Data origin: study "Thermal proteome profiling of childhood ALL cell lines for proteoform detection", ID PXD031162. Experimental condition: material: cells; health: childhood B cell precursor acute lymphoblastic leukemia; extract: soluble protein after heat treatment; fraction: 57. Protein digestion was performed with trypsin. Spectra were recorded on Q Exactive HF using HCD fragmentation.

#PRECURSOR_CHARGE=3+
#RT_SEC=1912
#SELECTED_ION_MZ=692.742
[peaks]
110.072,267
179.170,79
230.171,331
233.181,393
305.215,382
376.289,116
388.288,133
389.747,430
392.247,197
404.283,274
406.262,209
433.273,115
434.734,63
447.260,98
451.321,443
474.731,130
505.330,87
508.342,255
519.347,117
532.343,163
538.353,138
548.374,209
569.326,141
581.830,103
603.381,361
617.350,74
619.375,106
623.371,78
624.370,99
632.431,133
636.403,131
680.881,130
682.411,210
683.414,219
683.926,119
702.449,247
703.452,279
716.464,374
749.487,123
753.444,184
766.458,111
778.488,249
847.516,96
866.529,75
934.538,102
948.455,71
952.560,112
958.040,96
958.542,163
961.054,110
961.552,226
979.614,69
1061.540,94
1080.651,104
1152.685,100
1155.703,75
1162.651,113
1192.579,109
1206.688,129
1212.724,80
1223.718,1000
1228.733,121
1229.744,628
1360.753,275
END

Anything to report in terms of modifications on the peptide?
Yes, the following: a TMTpro tag on the N-terminus, deamidation on N10 and a TMTpro tag on K14.

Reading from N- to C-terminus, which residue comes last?
Lysine, symbol K.

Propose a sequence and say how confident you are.
(tmtpro)-VQALPTPATN(deam)GNRK(tmtpro)
Est. probability: 0.99
Alternative assignments: none close

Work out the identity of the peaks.
305.215 is cleaved tag; 376.289 is a1; 389.747 is y4^2+; 404.283 is b1; 447.260 is y5^2+; 451.321 is y1; 532.343 is b2; 581.830 is y8^2+; 603.381 is b3; 680.881 is y10^2+; 703.452 is y3-H2O; 716.464 is b4; 778.488 is y4; 1162.651 is y8; 1360.753 is y10

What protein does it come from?
Kinesin-like protein KIF21A (KIF21A, Q7Z4S6), residues 889 to 902.

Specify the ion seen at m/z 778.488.
The peak at m/z 778.488 is assigned to y4, which represents the last 4 residues (GNRK), charge 1+.

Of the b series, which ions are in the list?
b1, b2, b3 and b4.

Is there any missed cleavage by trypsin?
The missed-cleavage count is 1, with no cut after R13.